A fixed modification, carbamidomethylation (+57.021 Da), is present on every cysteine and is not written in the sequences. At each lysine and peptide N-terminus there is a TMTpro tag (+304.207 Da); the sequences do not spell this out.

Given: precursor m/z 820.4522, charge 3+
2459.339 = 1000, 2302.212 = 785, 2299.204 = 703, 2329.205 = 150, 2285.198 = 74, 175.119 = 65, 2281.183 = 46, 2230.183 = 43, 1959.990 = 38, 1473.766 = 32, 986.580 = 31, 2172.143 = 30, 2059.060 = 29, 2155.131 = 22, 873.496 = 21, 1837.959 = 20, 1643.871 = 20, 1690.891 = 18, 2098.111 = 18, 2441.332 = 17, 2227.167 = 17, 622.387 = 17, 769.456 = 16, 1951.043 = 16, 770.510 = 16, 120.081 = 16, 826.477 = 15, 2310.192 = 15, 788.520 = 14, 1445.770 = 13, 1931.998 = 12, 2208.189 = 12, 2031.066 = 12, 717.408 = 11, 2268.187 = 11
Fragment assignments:
175.119 → y1 +R
717.408 → y6
873.496 → y8 +GV
986.580 → y9 +L
1690.891 → y16
1837.959 → y17 +F
1951.043 → y18 +L
2098.111 → y19 +F
622.387 → b3 +GFL
769.456 → b4 +F
826.477 → b5 +G
1473.766 → b11
1643.871 → b13 +LG
1959.990 → b16 +VGC
2059.060 → b17 +V
2172.143 → b18 +L
2155.131 → b18-NH3
2268.187 → b19-NH3
1445.770 → a11
1931.998 → a16
2031.066 → a17
2459.339 → p
120.081 → Imm-F
Best match: GFLFGPSLAQELGVGCVLIR + a sodium ion in place of a proton (+21.982 Da) (site open), 0.90

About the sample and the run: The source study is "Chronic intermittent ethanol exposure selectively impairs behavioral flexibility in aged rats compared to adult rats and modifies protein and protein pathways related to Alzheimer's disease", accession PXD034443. The sample originates from Rattus norvegicus. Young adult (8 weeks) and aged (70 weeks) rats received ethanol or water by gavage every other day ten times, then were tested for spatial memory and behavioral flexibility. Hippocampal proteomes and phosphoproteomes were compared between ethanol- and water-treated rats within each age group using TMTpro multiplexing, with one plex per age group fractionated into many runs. Proteins were subjected to digestion with trypsin. The instrument in this experiment was Q Exactive HF.